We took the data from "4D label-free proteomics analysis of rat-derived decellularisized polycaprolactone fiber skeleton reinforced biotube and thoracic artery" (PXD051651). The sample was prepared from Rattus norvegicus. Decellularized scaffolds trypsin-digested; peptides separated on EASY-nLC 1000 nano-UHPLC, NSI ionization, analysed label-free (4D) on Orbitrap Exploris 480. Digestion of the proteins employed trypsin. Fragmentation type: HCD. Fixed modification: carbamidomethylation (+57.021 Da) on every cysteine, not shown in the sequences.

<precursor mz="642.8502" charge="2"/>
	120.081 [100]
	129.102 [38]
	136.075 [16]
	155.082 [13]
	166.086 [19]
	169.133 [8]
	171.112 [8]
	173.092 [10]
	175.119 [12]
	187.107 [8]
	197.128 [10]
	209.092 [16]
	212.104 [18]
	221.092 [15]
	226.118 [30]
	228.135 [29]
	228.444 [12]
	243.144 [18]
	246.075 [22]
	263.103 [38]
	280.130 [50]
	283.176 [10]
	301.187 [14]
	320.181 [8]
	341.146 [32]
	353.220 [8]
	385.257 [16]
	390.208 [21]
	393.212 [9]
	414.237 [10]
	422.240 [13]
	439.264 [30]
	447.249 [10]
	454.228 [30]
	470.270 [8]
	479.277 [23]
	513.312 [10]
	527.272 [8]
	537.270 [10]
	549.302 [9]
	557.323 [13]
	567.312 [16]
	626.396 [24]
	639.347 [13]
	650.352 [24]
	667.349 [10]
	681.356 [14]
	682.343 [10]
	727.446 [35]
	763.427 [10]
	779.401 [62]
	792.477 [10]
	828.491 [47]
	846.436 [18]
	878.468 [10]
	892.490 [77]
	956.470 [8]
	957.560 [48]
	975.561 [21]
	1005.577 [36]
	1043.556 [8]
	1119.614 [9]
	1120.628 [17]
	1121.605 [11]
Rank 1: NKPVPDQIINF
Estimated confidence: very high
Elemental formula: C59H93N15O17; Precursor mass error: -1.2 ppm; Backbone bonds with an ion: 6 of 10; Protein match: Dedicator of cytokinesis 2 (Dock2, A0A8I5ZRT6); Order taken from the database: N1-K2, P3-V4, P5-Q7
Fragment annotation:
120.081  immonium F
166.086  y1
169.133  PV-CO internal
197.128  PV internal
226.118  b2-NH3
228.135  IN internal
243.144  b2
263.103  y2-NH3
280.130  y2
341.146  PDQ internal
390.208  b7^2
393.212  y3
422.240  b4-NH3
439.264  b4
454.228  PDQI internal
537.270  PVPDQ internal
567.312  PDQII internal
650.352  PVPDQI internal
681.356  PDQIIN internal
779.401  b7
846.436  y7
892.490  b8
1005.577  b9
1119.614  b10